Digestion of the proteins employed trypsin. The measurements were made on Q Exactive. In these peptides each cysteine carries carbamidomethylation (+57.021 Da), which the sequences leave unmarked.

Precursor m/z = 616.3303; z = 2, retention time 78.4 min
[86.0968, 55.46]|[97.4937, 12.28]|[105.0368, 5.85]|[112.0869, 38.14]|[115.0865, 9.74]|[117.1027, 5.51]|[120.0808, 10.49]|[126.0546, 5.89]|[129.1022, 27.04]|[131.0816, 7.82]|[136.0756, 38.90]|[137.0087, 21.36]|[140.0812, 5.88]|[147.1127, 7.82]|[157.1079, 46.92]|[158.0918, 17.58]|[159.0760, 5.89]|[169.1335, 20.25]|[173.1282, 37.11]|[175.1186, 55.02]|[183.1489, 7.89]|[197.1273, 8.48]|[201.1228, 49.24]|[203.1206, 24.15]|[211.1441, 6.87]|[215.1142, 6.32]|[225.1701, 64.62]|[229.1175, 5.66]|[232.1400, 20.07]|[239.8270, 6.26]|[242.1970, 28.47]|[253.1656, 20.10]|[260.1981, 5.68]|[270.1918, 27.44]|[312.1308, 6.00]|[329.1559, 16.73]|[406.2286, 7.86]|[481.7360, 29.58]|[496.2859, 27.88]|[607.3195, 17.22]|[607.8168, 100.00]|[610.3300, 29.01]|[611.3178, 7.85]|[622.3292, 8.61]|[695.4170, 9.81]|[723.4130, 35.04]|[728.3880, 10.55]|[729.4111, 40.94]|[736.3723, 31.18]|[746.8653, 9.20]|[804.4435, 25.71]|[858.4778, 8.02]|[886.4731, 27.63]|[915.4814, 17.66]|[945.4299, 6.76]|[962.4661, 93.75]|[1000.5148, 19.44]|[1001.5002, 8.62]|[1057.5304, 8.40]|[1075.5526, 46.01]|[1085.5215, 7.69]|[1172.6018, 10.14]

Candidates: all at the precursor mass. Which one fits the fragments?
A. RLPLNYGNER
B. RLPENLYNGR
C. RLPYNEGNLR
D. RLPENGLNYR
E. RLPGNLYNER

Choose B, RLPENLYNGR.

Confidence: 99%
Fragment annotation: 175.1186: y1; 232.1400: y2; 622.3292: y5; 736.3723: y6; 962.4661: y8; 481.7360: y8++; 1075.5526: y9; 270.1918: b2; 496.2859: b4; 610.3300: b5; 723.4130: b6; 886.4731: b7; 1000.5148: b8; 1057.5304: b9; 157.1079: y1-H2O; 158.0918: y1-NH3; 215.1142: y2-NH3; 329.1559: y3-NH3; 253.1656: b2-NH3; 242.1970: a2; 695.4170: a6; 858.4778: a7; 607.3195: prec-H2O++; 607.8168: prec-NH3++; 183.1489: LP-CO internal; 211.1441: LP internal; 86.0968: L/I immonium; 112.0869: R-NH3 immonium; 136.0756: Y immonium